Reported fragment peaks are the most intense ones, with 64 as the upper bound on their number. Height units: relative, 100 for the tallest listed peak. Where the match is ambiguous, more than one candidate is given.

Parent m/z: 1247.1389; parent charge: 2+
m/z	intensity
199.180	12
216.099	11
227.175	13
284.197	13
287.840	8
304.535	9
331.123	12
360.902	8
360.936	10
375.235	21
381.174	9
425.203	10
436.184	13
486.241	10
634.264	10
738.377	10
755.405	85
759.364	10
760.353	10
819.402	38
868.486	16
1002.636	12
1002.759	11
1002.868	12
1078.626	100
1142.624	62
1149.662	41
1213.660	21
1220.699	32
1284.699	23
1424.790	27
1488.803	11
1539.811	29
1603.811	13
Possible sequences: {"LLGYNTDIDGFAAPLLPM[+15.9949]AESIR": 0.90}
PTMs: oxidation on M18; Formula: C112H177N27O35S; Precursor error: +0.5 ppm; Intensity explained: 81%; Bonds covered: 8 of 22; Source protein: Shikimate dehydrogenase (NADP(+)) (aroE, Q8KBH8); Protein's organism: Chlorobaculum tepidum; Stretches of unproven order: Y4-I8, D9-F11, P14-L16, P17-E20, S21-R23
Assigned peaks: 199.180 = a2; 227.175 = b2; 284.197 = b3; 331.123 = internal NTD; 375.235 = y3; 436.184 = internal GYNT; 755.405 = y7-CH4SO; 759.364 = b7-H2O; 760.353 = b7-NH3; 819.402 = y7; 868.486 = y8-CH4SO; 1078.626 = y10-CH4SO; 1142.624 = y10; 1149.662 = y11-CH4SO; 1213.660 = y11; 1220.699 = y12-CH4SO; 1284.699 = y12; 1424.790 = y14-CH4SO; 1539.811 = y15-CH4SO; 1603.811 = y15

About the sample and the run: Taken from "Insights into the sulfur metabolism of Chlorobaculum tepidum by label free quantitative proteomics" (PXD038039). The sample analysed here came from Chlorobaculum tepidum TLS. Conditions of this sample: material: whole cell lysate; time: 40 hours post incubation. enzyme=trypsin. The experiment used HCD for fragmentation.